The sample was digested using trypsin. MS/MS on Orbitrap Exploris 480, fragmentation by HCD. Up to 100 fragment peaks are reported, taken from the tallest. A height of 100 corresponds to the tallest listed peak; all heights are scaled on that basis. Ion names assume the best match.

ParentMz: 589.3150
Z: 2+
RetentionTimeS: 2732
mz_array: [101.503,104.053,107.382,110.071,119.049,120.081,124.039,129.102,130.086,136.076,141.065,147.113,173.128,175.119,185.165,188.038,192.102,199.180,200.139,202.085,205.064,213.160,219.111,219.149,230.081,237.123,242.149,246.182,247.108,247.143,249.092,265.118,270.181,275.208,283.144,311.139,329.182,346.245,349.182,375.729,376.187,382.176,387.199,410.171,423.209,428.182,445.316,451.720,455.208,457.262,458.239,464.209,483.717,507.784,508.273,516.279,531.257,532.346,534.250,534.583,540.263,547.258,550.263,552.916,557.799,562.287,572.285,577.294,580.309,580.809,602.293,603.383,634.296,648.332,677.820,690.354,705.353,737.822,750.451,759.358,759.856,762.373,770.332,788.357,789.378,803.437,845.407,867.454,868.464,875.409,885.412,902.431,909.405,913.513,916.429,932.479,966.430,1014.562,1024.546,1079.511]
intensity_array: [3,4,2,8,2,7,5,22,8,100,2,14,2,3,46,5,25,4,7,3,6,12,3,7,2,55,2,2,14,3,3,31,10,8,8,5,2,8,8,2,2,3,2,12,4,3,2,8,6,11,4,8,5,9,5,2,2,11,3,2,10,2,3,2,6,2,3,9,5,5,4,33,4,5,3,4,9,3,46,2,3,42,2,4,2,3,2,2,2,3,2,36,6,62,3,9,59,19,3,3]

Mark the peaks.
147.113 [y1], 275.208 [y2], 346.245 [y3], 445.316 [y4], 532.346 [y5], 603.383 [y6], 750.451 [y7], 375.729 [y7²⁺], 913.513 [y8], 457.262 [y8²⁺], 1014.562 [y9], 507.784 [y9²⁺], 265.118 [b2], 428.182 [b3], 129.102 [y1-H2O], 130.086 [y1-NH3], 247.108 [b2-H2O], 410.171 [b3-H2O], 885.412 [b8-H2O], 237.123 [a2], 580.309 [parent-H2O²⁺], 580.809 [parent-NH3²⁺], 200.139 [int(AK)], 219.111 [int(FA)], 283.144 [int(YF-CO)], 311.139 [int(YF)], 329.182 [int(ASVA)], 382.176 [int(YFA)], 120.081 [imm. F], 136.076 [imm. Y]

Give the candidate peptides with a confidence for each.
YTYFASVAKK, probability 99%
Probably mixed in: VIGM[Oxidation]GGALDSSR/2 at m/z 589.79, with 175.119 [y1], 213.160 [b2], 270.181 [b3], 349.182 [y3], 464.209 [y4], 531.257 [b6], 577.294 [y5], 602.293 [b7], 648.332 [y6], 705.353 [y7], 762.373 [y8], 909.405 [y9], 966.430 [y10], 1079.511 [y11]